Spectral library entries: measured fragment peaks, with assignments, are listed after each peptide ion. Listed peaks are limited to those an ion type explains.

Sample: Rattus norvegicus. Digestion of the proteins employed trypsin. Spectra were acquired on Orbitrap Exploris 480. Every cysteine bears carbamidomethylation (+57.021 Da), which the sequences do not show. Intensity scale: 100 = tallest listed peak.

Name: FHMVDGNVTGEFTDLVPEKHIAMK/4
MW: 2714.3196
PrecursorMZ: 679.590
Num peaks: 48
120.081 87 imm(F)
129.102 60 y1-H2O
131.081 7 internal TG-CO
147.113 25 y1
157.134 6 internal IA-CO
159.077 18 internal TG
173.129 14 internal VT-CO
185.128 5 internal IA
187.071 10 internal GE
201.123 15 internal VT
217.082 6 internal TD
223.156 6 internal HI-CO
227.103 6 internal PE
229.119 9 internal DL
249.123 8 b4-H2O++
251.150 10 internal HI
278.153 8 y2
285.135 30 b2
288.118 10 internal TGE
330.166 17 internal TDL
334.140 5 internal GEF
349.191 11 y3
355.198 7 internal PEK
364.150 11 internal FTD
416.175 25 b3
429.233 6 internal TDLV
435.187 5 internal TGEF
462.273 6 y4
515.244 12 b4
599.334 12 y5
605.343 12 internal PEKHI
630.268 12 b5
687.294 15 b6
727.433 8 y6
767.324 5 b14-NH3++
773.339 7 a7
801.334 81 b7
820.421 5 y14-H2O++
900.402 16 b8
953.524 100 y8
1001.452 6 b9
1052.595 19 y9
1165.675 7 y10
1280.703 7 y11
1381.748 5 y12
1657.864 5 y14
1714.888 17 y15
1815.927 13 y16
Confidence in the match: high

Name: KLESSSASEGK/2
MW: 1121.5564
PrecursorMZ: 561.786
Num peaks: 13
129.102 100 y1-H2O
147.113 25 y1
204.134 11 y2
242.187 3 b2
315.166 7 y3-H2O
333.178 4 y3
387.187 3 b8-NH3++
420.208 6 y4
491.245 3 y5
552.779 51 p-H2O++
752.343 7 y8
881.383 19 y9
994.468 16 y10
Confidence in the match: high